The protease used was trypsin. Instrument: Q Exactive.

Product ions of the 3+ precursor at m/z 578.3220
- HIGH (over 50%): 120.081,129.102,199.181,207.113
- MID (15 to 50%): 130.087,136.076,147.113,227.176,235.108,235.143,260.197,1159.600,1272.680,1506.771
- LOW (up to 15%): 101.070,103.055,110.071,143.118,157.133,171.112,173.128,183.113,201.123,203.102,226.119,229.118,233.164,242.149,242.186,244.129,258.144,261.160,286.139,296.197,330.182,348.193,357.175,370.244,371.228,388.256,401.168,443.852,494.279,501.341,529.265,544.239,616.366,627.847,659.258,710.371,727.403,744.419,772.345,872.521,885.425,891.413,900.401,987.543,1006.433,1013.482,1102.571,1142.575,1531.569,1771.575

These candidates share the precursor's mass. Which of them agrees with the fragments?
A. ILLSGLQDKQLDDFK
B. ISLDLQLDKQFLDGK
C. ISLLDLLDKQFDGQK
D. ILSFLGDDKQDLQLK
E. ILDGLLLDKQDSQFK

ILSFLGDDKQDLQLK (D).

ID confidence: firm
Fragment matches:
y1	147.113
y2	260.197
y3	388.256
y4	501.341
y5	616.366
y6	744.419
y7	872.521
y8	987.543
y8^2+	494.279
y9	1102.571
y10	1159.600
y11	1272.680
y12^2+	710.371
y13	1506.771
b2	227.176
y1-H2O	129.102
y1-NH3	130.087
y2-H2O	242.186
y3-H2O	370.244
y3-NH3	371.228
y6-NH3	727.403
y10-NH3	1142.575
b3-H2O	296.197
a2	199.181
internal LG-CO	143.118
internal LG	171.112
internal LS-CO	173.128
internal LS-H2O	183.113
internal LS	201.123
internal SF-CO	207.113
internal DL	229.118
internal FL-CO	233.164
internal SF	235.108
internal LQ	242.149
internal DK	244.129
internal FL	261.160
internal LGD	286.139
internal LSF-H2O	330.182
internal LSF	348.193
internal QDL	357.175
internal LGDD	401.168
Q immonium	101.070
F immonium	120.081